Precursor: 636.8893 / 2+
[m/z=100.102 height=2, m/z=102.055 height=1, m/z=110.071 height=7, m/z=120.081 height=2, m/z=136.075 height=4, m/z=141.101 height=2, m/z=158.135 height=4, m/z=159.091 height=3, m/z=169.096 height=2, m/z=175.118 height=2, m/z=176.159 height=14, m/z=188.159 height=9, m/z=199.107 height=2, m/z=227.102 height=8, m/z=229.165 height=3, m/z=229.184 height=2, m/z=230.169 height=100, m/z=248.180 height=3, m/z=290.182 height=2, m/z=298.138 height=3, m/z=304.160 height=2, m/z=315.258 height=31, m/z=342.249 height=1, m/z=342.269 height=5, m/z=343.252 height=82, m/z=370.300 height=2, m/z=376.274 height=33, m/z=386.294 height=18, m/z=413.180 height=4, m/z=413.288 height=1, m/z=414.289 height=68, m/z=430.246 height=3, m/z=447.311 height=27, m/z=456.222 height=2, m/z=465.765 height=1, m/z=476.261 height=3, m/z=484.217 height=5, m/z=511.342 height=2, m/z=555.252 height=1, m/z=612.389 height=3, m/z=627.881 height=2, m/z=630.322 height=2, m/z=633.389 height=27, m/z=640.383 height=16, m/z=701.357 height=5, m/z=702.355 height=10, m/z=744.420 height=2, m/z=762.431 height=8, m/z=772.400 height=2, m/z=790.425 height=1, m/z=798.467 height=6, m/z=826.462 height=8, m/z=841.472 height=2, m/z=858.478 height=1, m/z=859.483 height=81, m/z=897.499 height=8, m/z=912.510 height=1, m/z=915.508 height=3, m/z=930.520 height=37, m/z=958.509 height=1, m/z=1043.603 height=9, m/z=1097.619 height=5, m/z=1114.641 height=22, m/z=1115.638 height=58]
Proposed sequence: (tmt)-LAPEWAK(tmt)
Posterior probability: 99%
Modifications: a TMT 6/10/11-plex tag on the N-terminus and a TMT 6/10/11-plex tag on K7
Monoisotopic mass: 1271.7644 Da
Precursor mass error: -0.2 ppm
Bonds covered: 6 of 6
Source protein: protein disulfide-isomerase (NEMVEDRAFT_v1g117546, A7SGL1)
Organism: Nematostella vectensis
Observed mass: 1271.764 Da
Fragment assignments:
230.169 intact tag
343.252 b1
859.483 y5
414.289 b2
930.520 y6
376.274 y1
315.258 a1
633.389 y3
447.311 y2
386.294 a2
640.383 b4
826.462 b5
227.102 PE internal
897.499 b6
762.431 y4
798.467 a5
484.217 APEW internal
413.180 PEW internal
430.246 y5^2
298.138 APE internal
612.389 a4
159.091 imm(W)
627.881 p-H2O^2
199.107 PE-CO internal
841.472 y5-H2O
744.420 y4-H2O
169.096 AP internal
141.101 AP-CO internal
511.342 b3
465.765 y6^2
102.055 imm(E)
912.510 y6-H2O

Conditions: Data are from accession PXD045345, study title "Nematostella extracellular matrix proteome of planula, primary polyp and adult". Sample origin: Nematostella vectensis. Conditions of this sample: material: decellularized mesoglea (extracellular matrix). enzyme=trypsin. The measurements were made on Q Exactive.